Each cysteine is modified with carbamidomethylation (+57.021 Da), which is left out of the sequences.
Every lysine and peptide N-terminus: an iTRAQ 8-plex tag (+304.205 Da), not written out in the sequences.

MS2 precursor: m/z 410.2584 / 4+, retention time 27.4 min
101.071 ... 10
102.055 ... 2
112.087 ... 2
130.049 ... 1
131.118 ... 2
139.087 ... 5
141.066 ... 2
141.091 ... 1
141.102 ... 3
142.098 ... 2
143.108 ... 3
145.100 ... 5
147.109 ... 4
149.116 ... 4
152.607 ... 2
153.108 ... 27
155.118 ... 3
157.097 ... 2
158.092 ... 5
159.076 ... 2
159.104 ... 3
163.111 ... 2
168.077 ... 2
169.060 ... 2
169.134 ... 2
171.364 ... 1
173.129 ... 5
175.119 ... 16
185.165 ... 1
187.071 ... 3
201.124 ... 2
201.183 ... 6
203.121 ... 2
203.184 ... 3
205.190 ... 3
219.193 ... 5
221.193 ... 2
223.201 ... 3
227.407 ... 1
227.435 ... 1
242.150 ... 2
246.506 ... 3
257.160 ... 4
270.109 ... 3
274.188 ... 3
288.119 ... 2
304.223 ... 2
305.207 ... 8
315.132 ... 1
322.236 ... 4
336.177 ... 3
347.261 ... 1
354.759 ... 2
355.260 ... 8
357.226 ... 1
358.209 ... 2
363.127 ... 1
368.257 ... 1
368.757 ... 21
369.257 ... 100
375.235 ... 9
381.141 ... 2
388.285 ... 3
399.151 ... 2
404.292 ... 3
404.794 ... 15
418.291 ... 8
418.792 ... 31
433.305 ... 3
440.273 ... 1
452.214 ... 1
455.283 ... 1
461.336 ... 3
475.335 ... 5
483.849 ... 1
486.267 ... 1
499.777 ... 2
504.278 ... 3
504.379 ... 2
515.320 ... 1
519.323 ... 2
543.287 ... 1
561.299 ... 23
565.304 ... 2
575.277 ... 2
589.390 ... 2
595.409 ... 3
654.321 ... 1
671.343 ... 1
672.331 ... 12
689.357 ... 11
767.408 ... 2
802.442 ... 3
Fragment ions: 175.119: y1; 274.188: y2; 375.235: y3; 504.278: y4; 561.299: y5; 689.357: y6; 802.442: y7; 369.257: b1 2+; 418.792: b2 2+; 475.335: b3 2+; 158.092: y1-NH3; 257.160: y2-NH3; 357.226: y3-H2O; 358.209: y3-NH3; 486.267: y4-H2O; 543.287: y5-H2O; 671.343: y6-H2O; 672.331: y6-NH3; 336.177: y6-H2O 2+; 159.076: internal GE-CO; 169.060: internal GE-H2O; 173.129: internal TV-CO; 187.071: internal GE; 201.124: internal TV; 242.150: internal LQ; 270.109: internal GET-H2O; 288.119: internal GET; 315.132: internal QGE; 101.071: imm. Q; 102.055: imm. E; 112.087: imm. R-NH3
Likeliest peptide: KVLQGETVR - 0.99
Modifications: only the fixed ones | Chemical formula: C58[13C]14H128N20[15N]2O20 | Mass error: -2.5 ppm | Cleavages seen: 8 of 8 | Protein: Sushi domain-containing protein (A0A452DLP5) | Taxon: Capra hircus | Precursor neutral mass: 1637.004 Da

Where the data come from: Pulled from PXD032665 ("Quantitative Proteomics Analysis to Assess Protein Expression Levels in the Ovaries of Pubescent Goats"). In terms of species, the sample is from Capra hircus. The sample: strain: Anhui white goat; material: ovary; itraq mix: prepubertal and pubertal ovaries. The peptides come from proteins digested with trypsin. Data acquired on Q Exactive HF.